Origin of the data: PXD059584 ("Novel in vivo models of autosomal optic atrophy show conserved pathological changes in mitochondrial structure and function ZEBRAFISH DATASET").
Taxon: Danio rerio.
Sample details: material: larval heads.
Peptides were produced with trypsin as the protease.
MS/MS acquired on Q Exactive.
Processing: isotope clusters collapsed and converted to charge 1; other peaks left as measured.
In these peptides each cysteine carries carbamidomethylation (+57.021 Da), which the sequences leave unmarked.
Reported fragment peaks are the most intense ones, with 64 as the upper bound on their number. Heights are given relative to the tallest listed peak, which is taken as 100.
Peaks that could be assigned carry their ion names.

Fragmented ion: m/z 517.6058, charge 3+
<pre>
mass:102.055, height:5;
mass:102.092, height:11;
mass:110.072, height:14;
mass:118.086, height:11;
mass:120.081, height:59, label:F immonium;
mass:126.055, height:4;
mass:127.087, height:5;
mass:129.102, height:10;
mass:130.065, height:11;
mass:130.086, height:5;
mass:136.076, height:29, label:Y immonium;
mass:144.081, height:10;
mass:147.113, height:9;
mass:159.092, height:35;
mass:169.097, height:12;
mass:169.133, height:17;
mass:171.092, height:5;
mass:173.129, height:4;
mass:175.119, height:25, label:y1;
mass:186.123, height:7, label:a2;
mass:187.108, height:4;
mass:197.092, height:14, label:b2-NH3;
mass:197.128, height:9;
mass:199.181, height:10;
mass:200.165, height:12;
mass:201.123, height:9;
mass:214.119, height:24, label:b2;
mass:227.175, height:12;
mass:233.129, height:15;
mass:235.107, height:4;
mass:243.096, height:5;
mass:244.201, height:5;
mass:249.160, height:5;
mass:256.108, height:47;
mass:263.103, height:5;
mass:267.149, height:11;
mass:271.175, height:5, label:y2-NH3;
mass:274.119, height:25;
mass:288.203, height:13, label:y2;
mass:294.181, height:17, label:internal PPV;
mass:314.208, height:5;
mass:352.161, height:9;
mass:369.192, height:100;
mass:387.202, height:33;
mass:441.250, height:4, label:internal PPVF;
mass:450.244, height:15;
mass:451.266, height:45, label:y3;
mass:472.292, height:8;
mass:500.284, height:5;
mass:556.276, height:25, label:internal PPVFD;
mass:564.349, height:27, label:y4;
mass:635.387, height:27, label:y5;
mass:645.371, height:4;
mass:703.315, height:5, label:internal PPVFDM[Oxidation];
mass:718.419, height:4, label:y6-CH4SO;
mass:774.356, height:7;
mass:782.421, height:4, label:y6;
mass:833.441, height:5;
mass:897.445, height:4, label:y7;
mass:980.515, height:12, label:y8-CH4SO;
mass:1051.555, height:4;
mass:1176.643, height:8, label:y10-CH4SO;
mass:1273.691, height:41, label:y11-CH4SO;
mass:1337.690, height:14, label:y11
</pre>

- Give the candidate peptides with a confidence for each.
  VNPPVFDM[Oxidation]ALYLR (prob. 0.99)

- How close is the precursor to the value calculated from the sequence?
  The mass error is -0.5 ppm, as the calculated m/z is 517.6060.